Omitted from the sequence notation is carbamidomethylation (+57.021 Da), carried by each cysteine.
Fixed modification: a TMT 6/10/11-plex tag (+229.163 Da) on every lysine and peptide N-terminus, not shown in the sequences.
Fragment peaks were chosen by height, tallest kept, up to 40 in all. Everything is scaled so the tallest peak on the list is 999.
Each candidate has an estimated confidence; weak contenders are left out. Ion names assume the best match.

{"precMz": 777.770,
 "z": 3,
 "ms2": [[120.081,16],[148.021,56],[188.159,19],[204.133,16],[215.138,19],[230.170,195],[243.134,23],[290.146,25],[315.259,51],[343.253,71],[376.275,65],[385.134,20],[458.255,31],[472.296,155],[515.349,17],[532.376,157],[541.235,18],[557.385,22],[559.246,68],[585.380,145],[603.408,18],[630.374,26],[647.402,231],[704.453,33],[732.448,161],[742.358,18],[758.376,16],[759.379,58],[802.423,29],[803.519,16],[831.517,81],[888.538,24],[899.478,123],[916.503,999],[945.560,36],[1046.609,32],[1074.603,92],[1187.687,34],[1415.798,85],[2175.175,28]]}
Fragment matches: 376.275 -> y1+; 532.376 -> y2+; 647.402 -> y3+; 916.503 -> y6+; 343.253 -> b1+; 472.296 -> b2+; 585.380 -> b3+; 732.448 -> b4+; 831.517 -> b5+; 888.538 -> b6+; 945.560 -> b7+; 1074.603 -> b8+; 1187.687 -> b9+; 1415.798 -> b11+; 515.349 -> y2-NH3+; 630.374 -> y3-NH3+; 802.423 -> y5-NH3+; 899.478 -> y6-NH3+; 315.259 -> a1+; 557.385 -> a3+; 704.453 -> a4+; 803.519 -> a5+; 1046.609 -> a8+; 215.138 -> int EL-CO; 243.134 -> int EL; 385.134 -> int DPGD; 541.235 -> int PGDDR; 120.081 -> immonium F; 230.170 -> cleaved tag
Candidate peptides: {"IELFVGGELIDPGDDRK": "secure, 99%"}
Modified residues: only the fixed ones | Calculated monoisotopic mass: 2330.2888 Da | Source protein: Ubiquitin carboxyl-terminal hydrolase 9X (Usp9x, P70398) | Precursor neutral mass: 2330.288 Da

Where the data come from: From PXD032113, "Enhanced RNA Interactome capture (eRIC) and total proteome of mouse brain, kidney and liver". organism=Mus musculus. Conditions of this sample: strain: C57BL/6J; genotype: wild type. The protein sample was treated with trypsin for digestion. Acquisition was done on Orbitrap Fusion Lumos.